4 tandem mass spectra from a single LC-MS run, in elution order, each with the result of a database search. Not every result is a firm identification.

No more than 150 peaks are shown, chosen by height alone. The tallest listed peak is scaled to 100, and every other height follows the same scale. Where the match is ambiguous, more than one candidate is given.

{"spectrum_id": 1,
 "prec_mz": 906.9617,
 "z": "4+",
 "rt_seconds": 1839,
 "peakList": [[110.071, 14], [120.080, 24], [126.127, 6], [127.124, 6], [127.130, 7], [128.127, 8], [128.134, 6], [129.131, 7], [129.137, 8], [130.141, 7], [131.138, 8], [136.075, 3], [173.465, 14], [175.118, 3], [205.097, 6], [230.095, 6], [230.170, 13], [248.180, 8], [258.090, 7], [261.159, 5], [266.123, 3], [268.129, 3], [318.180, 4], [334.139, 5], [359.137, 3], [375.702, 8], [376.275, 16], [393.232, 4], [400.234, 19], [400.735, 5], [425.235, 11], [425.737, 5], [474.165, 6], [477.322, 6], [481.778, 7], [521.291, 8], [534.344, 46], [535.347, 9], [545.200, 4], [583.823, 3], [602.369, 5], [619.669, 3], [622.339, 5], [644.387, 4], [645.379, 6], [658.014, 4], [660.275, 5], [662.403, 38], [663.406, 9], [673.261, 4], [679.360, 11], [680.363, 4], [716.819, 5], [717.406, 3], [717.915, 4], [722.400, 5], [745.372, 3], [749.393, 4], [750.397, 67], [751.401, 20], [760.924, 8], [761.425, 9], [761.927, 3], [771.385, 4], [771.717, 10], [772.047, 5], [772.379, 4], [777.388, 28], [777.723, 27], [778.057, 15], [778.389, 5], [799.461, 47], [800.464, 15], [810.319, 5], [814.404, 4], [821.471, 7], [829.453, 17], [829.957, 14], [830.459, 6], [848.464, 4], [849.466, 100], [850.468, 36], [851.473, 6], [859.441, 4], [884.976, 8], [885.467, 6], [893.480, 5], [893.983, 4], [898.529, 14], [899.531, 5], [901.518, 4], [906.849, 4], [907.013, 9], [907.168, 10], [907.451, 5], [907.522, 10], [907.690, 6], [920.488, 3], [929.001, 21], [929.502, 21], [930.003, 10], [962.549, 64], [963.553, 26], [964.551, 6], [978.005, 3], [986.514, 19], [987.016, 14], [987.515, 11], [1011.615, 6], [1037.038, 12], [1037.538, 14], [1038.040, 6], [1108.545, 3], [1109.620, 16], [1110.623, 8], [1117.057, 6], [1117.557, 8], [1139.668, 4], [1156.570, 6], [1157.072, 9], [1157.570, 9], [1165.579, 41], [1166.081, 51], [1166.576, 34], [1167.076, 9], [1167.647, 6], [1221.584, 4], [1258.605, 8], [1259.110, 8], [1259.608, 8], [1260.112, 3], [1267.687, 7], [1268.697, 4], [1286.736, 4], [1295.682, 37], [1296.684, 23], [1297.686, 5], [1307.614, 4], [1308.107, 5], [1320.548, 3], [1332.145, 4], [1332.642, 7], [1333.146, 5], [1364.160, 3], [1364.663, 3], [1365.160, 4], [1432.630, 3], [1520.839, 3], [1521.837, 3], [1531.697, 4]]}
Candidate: [+229.1629]-YQTGAVLFGEPC[+57.0215]TN[+0.9840]AQHSFFQLVHQGTK[+229.1629] (98%)
Monoisotopic mass: 3623.8237 Da
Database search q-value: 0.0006
Annotated peaks: y1 376.275, y2 477.322, y3 534.344, y4 662.403, y5 799.461, y5(2+) 400.234, y6 898.529, y7 1011.615, y8 1139.668, y9 1286.736, y10(2+) 717.406, y11 1520.839, y11(2+) 760.924, y12(2+) 829.453, y13(2+) 893.480, y14(2+) 929.001, y14(3+) 619.669, y15(2+) 986.514, y15(3+) 658.014, y16(2+) 1037.038, y17(2+) 1117.057, y18(2+) 1165.579, y18(3+) 777.388, y20(2+) 1258.605, y21(2+) 1332.145, b1 393.232, b2 521.291, b3 622.339, b4 679.360, b5 750.397, b6 849.466, b7 962.549, b8 1109.620, b10 1295.682, b21(2+) 1307.614, b22(2+) 1364.160, y4-18 644.387, y4-17 645.379, y13-17(2+) 884.976, y14-17(2+) 920.488, y15-17(2+) 978.005, y17-17(2+) 1108.545, y18-18(2+) 1156.570, y19-17(2+) 1221.584, a5 722.400, a6 821.471, a10 1267.687, internal FG 205.097, internal PC[+57.0215]-28 230.095, internal PC[+57.0215] 258.090, internal LF 261.159, internal QH 266.123, internal LFG 318.180, internal FGE 334.139, internal PC[+57.0215]T 359.137, internal PC[+57.0215]TN[+0.9840] 474.165, internal PC[+57.0215]TN[+0.9840]A 545.200, internal PC[+57.0215]TN[+0.9840]AQ 673.261, imm H 110.071, imm F 120.080, imm Y 136.075, cleaved tag 230.170, reporter ion 126.127, reporter ion 127.124, reporter ion 127.130, reporter ion 128.127, reporter ion 128.134, reporter ion 129.131, reporter ion 129.137, reporter ion 130.141, reporter ion 131.138, y5(2+) iso1 400.735, y3 iso1 535.347, y4 iso1 663.406, b4 iso1 680.363, y10(2+) iso1 717.915, b5 iso1 751.401, y11(2+) iso1 761.425, y11(2+) iso2 761.927, y18(3+) iso1 777.723, y18(3+) iso2 778.057, y18(3+) iso3 778.389, y5 iso1 800.464, y12(2+) iso1 829.957, y12(2+) iso2 830.459, b6 iso1 850.468, b6 iso2 851.473, y13(2+) iso1 893.983, y6 iso1 899.531, y14(2+) iso1 929.502, y14(2+) iso2 930.003, b7 iso1 963.553, b7 iso2 964.551, y15(2+) iso1 987.016, y15(2+) iso2 987.515, y16(2+) iso1 1037.538, y16(2+) iso2 1038.040, b8 iso1 1110.623, y17(2+) iso1 1117.557, y18-18(2+) iso1 1157.072, y18-18(2+) iso2 1157.570, y18(2+) iso1 1166.081, y18(2+) iso2 1166.576, y18(2+) iso3 1167.076, y20(2+) iso1 1259.110, y20(2+) iso2 1259.608, y20(2+) iso3 1260.112, a10 iso1 1268.697, b10 iso1 1296.684, b10 iso2 1297.686, b21(2+) iso1 1308.107, y21(2+) iso1 1332.642, y21(2+) iso2 1333.146, b22(2+) iso1 1364.663, b22(2+) iso2 1365.160, y11 iso1 1521.837

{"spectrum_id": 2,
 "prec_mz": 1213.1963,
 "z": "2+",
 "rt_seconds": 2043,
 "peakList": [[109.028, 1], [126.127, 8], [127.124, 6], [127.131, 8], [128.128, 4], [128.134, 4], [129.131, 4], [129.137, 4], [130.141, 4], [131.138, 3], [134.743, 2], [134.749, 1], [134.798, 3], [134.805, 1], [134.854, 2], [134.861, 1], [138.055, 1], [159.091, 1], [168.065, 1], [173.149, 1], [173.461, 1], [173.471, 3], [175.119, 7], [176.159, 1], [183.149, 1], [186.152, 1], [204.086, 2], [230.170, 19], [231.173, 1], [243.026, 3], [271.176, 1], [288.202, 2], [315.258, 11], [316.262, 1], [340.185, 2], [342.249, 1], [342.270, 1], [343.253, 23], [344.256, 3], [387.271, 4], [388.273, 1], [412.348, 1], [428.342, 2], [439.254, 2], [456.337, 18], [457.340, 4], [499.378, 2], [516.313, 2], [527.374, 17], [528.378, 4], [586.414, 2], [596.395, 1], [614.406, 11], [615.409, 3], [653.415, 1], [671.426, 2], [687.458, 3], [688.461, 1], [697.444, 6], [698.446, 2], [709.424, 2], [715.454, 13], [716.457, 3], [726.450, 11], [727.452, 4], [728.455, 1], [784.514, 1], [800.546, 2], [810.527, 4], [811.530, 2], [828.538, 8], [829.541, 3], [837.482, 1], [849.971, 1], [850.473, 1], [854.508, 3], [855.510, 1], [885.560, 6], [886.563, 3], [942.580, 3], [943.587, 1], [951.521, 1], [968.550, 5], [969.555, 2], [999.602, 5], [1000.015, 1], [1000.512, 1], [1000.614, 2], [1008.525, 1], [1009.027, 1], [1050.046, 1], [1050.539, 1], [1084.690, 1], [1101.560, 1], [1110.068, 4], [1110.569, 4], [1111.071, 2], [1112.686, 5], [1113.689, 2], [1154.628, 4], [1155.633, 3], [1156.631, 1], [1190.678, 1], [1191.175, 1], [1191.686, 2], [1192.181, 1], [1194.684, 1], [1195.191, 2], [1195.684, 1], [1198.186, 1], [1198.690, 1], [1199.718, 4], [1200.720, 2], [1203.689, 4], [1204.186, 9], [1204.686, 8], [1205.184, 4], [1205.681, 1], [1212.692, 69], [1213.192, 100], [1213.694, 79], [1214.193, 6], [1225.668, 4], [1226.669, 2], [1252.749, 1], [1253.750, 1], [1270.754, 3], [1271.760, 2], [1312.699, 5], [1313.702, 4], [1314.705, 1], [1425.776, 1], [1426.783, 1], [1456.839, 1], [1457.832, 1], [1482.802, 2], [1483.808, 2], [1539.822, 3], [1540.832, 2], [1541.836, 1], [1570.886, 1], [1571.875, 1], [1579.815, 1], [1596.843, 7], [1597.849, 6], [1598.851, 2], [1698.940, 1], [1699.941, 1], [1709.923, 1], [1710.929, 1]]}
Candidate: [+229.1629]-ILASTLGGGLSAWNQPIEVIR isolated at M+1 (99%)
Monoisotopic mass: 2423.3739 Da
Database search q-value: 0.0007
Annotated peaks: y1 175.119, y2 288.202, y3 387.271, y4 516.313, y6 726.450, y7 854.508, y8 968.550, y9 1154.628, y10 1225.668, y11 1312.699, y12 1425.776, y13 1482.802, y14 1539.822, y15 1596.843, y16 1709.923, b1 343.253, b2 456.337, b3 527.374, b4 614.406, b5 715.454, b6 828.538, b7 885.560, b8 942.580, b9 999.602, b10 1112.686, b11 1199.718, b12 1270.754, b13 1456.839, b14 1570.886, b15 1698.940, y2-17 271.176, y6-17 709.424, y7-17 837.482, y8-17 951.521, y15-17 1579.815, b4-18 596.395, b5-18 697.444, b6-18 810.527, b12-18 1252.749, a1 315.258, a2 428.342, a3 499.378, a4 586.414, a5 687.458, a6 800.546, a10 1084.690, prec-18(2+) 1203.689, prec-17(2+) 1204.186, prec(2+) 1212.692, internal PIE 340.185, internal PIEV 439.254, imm W 159.091, cleaved tag 230.170, reporter ion 126.127, reporter ion 127.124, reporter ion 127.131, reporter ion 128.128, reporter ion 128.134, reporter ion 129.131, reporter ion 129.137, reporter ion 130.141, reporter ion 131.138, cleaved tag iso1 231.173, a1 iso1 316.262, b1 iso1 344.256, y3 iso1 388.273, b2 iso1 457.340, b3 iso1 528.378, b4 iso1 615.409, a5 iso1 688.461, b5-18 iso1 698.446, b5 iso1 716.457, y6 iso1 727.452, y6 iso2 728.455, b6-18 iso1 811.530, b6 iso1 829.541, y7 iso1 855.510, b7 iso1 886.563, b8 iso1 943.587, y8 iso1 969.555, b9 iso1 1000.614, b10 iso1 1113.689, y9 iso1 1155.633, y9 iso2 1156.631, b11 iso1 1200.720, prec-17(2+) iso1 1204.686, prec-17(2+) iso2 1205.184, prec-17(2+) iso3 1205.681, prec(2+) iso1 1213.192, prec(2+) iso2 1213.694, prec(2+) iso3 1214.193, y10 iso1 1226.669, b12-18 iso1 1253.750, b12 iso1 1271.760, y11 iso1 1313.702, y11 iso2 1314.705, y12 iso1 1426.783, b13 iso1 1457.832, y13 iso1 1483.808, y14 iso1 1540.832, y14 iso2 1541.836, y15 iso1 1597.849, y15 iso2 1598.851, b15 iso1 1699.941, y16 iso1 1710.929

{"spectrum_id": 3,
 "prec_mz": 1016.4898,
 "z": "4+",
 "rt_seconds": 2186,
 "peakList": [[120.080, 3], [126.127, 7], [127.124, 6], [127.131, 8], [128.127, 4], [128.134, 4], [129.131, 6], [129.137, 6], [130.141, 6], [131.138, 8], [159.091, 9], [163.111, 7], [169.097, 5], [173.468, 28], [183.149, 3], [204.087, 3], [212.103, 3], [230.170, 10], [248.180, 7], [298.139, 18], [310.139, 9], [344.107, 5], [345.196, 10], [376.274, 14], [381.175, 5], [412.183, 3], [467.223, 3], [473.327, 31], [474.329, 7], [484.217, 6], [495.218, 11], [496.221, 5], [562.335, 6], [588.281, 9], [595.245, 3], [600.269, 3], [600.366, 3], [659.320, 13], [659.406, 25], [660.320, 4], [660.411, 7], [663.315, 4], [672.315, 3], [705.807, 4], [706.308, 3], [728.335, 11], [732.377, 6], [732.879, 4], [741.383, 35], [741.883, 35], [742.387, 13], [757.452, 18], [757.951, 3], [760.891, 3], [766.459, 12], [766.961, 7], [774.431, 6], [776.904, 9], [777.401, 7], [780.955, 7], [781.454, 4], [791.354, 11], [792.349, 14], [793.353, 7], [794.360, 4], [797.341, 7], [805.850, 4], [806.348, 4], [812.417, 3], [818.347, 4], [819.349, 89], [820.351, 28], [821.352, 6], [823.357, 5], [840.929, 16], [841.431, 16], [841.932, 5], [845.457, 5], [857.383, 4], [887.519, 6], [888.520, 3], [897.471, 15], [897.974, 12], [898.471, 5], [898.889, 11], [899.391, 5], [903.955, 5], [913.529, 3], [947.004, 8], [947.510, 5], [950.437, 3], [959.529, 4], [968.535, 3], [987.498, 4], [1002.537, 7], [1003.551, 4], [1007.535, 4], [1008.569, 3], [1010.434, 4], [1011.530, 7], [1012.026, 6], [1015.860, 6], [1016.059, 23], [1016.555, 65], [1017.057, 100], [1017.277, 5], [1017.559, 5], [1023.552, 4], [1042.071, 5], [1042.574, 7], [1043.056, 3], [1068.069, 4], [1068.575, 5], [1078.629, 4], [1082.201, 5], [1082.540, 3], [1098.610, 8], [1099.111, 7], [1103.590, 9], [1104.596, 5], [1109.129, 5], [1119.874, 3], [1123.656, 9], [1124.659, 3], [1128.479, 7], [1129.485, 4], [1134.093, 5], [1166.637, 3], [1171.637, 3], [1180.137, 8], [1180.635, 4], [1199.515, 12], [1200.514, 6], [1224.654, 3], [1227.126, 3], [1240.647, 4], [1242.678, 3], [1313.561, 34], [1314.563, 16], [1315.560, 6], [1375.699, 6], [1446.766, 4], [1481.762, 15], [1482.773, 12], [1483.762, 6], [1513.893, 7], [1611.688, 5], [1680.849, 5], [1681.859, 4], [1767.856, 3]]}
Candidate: [+229.1629]-N[+0.9840]GADAC[+57.0215]PPDANPAEWMLEVIGAAPGSHTDIDWPK[+229.1629] isolated at M+1 (90%)
Monoisotopic mass: 4060.9341 Da
Annotated peaks: y1 376.274, y2 473.327, y3 659.406, y4 774.431, y5 887.519, y6 1002.537, y7 1103.590, y8 1240.647, y11 1481.762, y11(2+) 741.383, y12(2+) 776.904, y13(2+) 812.417, y14 1680.849, y14(2+) 840.929, y15(2+) 897.471, y16(2+) 947.004, y17(2+) 1011.530, y18(2+) 1068.069, b1 345.196, b4 588.281, b5 659.320, b6 819.349, b9 1128.479, b10 1199.515, b11 1313.561, y11-18(2+) 732.377, a6 791.354, internal PA 169.097, internal NP 212.103, internal PAE 298.139, internal PPD 310.139, internal PPDA 381.175, internal NPAE 412.183, internal HTDI 467.223, internal PAEW 484.217, internal PPDAN 495.218, internal PGSHTD 595.245, imm W 159.091, cleaved tag 230.170, reporter ion 126.127, reporter ion 127.124, reporter ion 127.131, reporter ion 128.127, reporter ion 128.134, reporter ion 129.131, reporter ion 129.137, reporter ion 130.141, reporter ion 131.138, y2 iso1 474.329, internal PPDAN iso1 496.221, b5 iso1 660.320, y3 iso1 660.411, y11-18(2+) iso1 732.879, y11(2+) iso1 741.883, y11(2+) iso2 742.387, y12(2+) iso1 777.401, b6 iso1 820.351, b6 iso2 821.352, y14(2+) iso1 841.431, y14(2+) iso2 841.932, y5 iso1 888.520, y15(2+) iso1 897.974, y15(2+) iso2 898.471, y16(2+) iso1 947.510, y17(2+) iso1 1012.026, y18(2+) iso1 1068.575, y7 iso1 1104.596, b9 iso1 1129.485, b10 iso1 1200.514, b11 iso1 1314.563, b11 iso2 1315.560, y11 iso1 1482.773, y14 iso1 1681.859

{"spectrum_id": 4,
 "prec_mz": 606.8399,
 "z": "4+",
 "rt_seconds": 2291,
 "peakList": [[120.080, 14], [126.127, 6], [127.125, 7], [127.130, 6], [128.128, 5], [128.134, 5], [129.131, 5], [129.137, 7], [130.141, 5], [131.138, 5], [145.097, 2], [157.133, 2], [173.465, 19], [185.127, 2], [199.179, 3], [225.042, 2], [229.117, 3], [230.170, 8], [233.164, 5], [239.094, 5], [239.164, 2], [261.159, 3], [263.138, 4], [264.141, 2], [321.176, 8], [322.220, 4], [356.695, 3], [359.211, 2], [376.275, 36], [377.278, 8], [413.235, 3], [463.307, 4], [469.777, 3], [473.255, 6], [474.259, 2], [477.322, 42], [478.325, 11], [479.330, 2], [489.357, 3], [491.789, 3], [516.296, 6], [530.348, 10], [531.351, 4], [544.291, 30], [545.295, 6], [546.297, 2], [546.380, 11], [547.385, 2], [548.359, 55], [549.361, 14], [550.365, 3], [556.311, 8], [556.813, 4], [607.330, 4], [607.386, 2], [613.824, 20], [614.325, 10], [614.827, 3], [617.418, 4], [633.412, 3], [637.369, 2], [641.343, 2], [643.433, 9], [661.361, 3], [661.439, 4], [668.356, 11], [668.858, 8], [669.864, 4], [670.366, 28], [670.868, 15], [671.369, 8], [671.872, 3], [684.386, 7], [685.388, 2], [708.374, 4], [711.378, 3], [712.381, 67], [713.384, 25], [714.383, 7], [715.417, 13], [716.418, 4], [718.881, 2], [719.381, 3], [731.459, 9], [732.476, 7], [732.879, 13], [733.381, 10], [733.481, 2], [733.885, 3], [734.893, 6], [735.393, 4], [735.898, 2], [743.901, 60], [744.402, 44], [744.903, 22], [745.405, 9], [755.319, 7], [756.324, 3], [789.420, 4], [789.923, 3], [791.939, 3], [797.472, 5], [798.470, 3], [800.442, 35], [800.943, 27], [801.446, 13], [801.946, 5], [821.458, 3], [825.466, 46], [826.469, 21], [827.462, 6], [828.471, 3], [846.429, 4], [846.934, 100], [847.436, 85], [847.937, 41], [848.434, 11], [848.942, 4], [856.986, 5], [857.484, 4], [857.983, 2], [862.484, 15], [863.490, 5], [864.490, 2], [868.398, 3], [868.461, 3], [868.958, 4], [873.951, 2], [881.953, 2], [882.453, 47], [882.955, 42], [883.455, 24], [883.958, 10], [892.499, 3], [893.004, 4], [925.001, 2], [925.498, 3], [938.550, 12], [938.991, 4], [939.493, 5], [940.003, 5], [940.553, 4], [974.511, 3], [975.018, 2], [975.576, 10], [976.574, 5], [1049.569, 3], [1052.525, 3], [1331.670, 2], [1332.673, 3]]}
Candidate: not identified

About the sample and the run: Taxonomy: Thermochaetoides thermophila. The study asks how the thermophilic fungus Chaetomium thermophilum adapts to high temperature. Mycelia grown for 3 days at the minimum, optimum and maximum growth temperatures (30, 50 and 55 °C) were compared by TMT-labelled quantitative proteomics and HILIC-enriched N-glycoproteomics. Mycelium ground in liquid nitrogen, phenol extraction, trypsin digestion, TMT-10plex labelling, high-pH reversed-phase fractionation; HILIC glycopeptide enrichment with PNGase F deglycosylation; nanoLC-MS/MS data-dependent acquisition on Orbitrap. Sample details: strain: CGMCC 3.17990; material: mycelium; medium: CCM medium; time: 3 days growth; temperature: 30, 50 and 55 °C mixed in one TMT set; fraction: 15. The digesting enzyme was trypsin. Fragmentation: HCD; instrument: Q Exactive Plus.